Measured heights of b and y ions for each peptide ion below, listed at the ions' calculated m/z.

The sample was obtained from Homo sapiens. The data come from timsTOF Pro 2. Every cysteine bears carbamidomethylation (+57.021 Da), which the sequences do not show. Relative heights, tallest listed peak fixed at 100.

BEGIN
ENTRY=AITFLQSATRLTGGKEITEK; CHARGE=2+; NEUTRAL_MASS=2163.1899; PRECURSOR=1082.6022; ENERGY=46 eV
peak	m/z (Th)	rel_int	Ion
1	286.176	100	b3
2	962.515	74	y9
3	1231.700	94	y11
4	1332.748	71	y12
5	1545.875	71	b15
END

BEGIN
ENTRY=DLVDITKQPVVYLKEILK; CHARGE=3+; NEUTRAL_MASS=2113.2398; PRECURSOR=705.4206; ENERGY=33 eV
peak	m/z (Th)	rel_int	Ion
1	229.118	62	b2
2	260.197	49	y2
3	443.214	100	b4
4	503.321	36	y8++
5	505.779	65	b9++
6	555.314	42	b10++
7	601.381	34	y10++
8	630.419	32	y5
9	657.345	51	b6
10	686.380	52	b12++
11	729.458	68	y12++
12	743.503	27	y6
13	779.982	97	y13++
14	785.440	26	b7
15	836.524	71	y14++
16	894.037	68	y15++
17	906.566	38	y7
18	913.499	36	b8
19	943.572	49	y16++
20	1005.634	39	y8
21	1109.620	36	b10
22	1201.755	37	y10
23	1329.814	34	y11
24	1484.836	22	b13
END

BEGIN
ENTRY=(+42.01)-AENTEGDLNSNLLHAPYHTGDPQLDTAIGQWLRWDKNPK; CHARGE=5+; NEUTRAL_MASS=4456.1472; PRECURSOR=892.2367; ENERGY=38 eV
peak	m/z (Th)	rel_int	Ion
1	357.140	36	b3
2	458.188	41	b4
3	587.231	36	b5
4	621.841	60	y9++
5	685.870	100	y10++
6	714.381	100	y11++
7	759.279	74	b7
8	806.441	81	y13++
9	856.965	59	y14++
10	914.479	94	y15++
11	941.434	33	b17++
12	971.021	51	y16++
13	1083.576	52	y18++
14	1141.090	70	y19++
15	1146.512	66	b21++
16	1220.124	42	y21++
17	1288.654	19	y22++
18	1427.754	68	y11
END

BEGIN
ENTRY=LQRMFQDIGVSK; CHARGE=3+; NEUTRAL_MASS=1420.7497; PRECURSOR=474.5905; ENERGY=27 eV
peak	m/z (Th)	rel_int	Ion
1	234.145	61	y2
2	390.235	74	y4
3	398.251	42	b3
4	402.713	100	b6++
5	503.319	27	y5
6	516.768	40	b8++
7	529.292	27	b4
8	590.811	56	y10++
9	618.346	43	y6
10	638.329	73	b11++
11	654.840	74	y11++
12	676.360	30	b5
13	746.404	51	y7
14	804.419	24	b6
15	893.473	23	y8
16	919.445	43	b7
17	1089.551	27	b9
END

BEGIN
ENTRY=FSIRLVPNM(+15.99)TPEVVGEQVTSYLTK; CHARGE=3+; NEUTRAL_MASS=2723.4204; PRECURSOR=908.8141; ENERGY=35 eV
peak	m/z (Th)	rel_int	Ion
1	248.160	42	y2
2	361.245	49	y3
3	464.274	49	b8++
4	524.308	40	y4
5	537.792	70	b9++
6	563.293	49	y10++
7	588.316	34	b10++
8	611.340	38	y5
9	612.827	36	y11++
10	617.377	35	b5
11	701.363	19	b12++
12	712.388	10	y6
13	716.445	32	b6
14	750.898	49	b13++
15	775.409	100	y14++
16	800.432	91	b14++
17	811.456	25	y7
18	828.943	51	b15++
19	893.464	71	b16++
20	899.451	50	y16++
21	939.515	19	y8
22	957.493	37	b17++
23	1004.998	70	y18++
24	1007.027	4	b18++
25	1054.533	16	y19++
26	1068.557	43	y9
27	1074.576	21	b9
28	1125.579	41	y10
29	1175.624	11	b10
30	1182.599	44	b21++
31	1224.647	25	y11
32	1289.665	35	b23++
33	1323.715	40	y12
34	1452.758	22	y13
35	1500.788	29	b13
36	1549.811	24	y14
37	1650.859	19	y15
END

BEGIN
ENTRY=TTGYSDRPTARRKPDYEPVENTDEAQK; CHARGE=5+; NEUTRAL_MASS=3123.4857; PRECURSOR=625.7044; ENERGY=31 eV
peak	m/z (Th)	rel_int	Ion
1	260.124	72	b3
2	275.171	18	y2
3	346.208	85	y3
4	391.177	58	b7++
5	403.188	73	y7++
6	467.709	97	y8++
7	475.251	77	y4
8	490.228	37	b9++
9	590.278	100	y5
10	625.246	86	b6
11	691.326	39	y6
12	805.369	49	y7
13	934.411	80	y8
END

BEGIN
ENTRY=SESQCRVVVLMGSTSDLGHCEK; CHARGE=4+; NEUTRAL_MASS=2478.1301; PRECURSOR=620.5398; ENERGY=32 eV
peak	m/z (Th)	rel_int	Ion
1	276.155	51	y2
2	304.114	35	b3
3	315.637	40	y5++
4	372.179	44	y6++
5	424.190	57	b7++
6	429.692	27	y7++
7	432.173	26	b4
8	436.186	30	y3
9	473.724	39	b8++
10	523.732	41	y9++
11	567.248	50	y10++
12	573.245	17	y4
13	595.759	100	y11++
14	630.266	81	y5
15	661.279	74	y12++
16	717.347	32	b13++
17	717.821	36	y13++
18	743.350	25	y6
19	748.304	34	b6
20	767.355	30	y14++
21	767.871	33	b14++
22	811.387	37	b15++
23	816.890	49	y15++
24	847.373	50	b7
25	858.377	39	y7
26	925.443	28	b17++
27	945.409	21	y8
28	946.441	37	b8
29	1022.483	9	b19++
30	1024.490	31	y18++
31	1045.510	11	b9
32	1046.457	16	y9
33	1133.489	24	y10
34	1158.594	29	b10
35	1190.511	38	y11
36	1321.551	17	y12
END

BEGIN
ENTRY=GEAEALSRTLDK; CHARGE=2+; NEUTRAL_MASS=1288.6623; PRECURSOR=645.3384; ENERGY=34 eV
peak	m/z (Th)	rel_int	Ion
1	258.108	46	b3
2	262.140	70	y2
3	375.224	45	y3
4	387.151	30	b4
5	458.188	22	b5
6	571.272	37	b6
7	632.373	42	y5
8	719.405	39	y6
9	814.405	74	b8
10	832.489	73	y7
11	903.526	100	y8
12	915.453	30	b9
13	1028.537	50	b10
14	1032.568	43	y9
15	1103.605	30	y10
16	1143.564	27	b11
END

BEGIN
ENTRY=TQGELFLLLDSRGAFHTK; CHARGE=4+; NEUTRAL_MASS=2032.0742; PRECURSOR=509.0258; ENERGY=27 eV
peak	m/z (Th)	rel_int	Ion
1	248.160	54	y2
2	416.178	77	b4
3	509.757	68	y9++
4	529.262	24	b5
5	566.299	58	y10++
6	622.841	77	y11++
7	676.330	79	b6
8	679.383	100	y12++
9	687.375	50	b12++
10	789.414	51	b7
END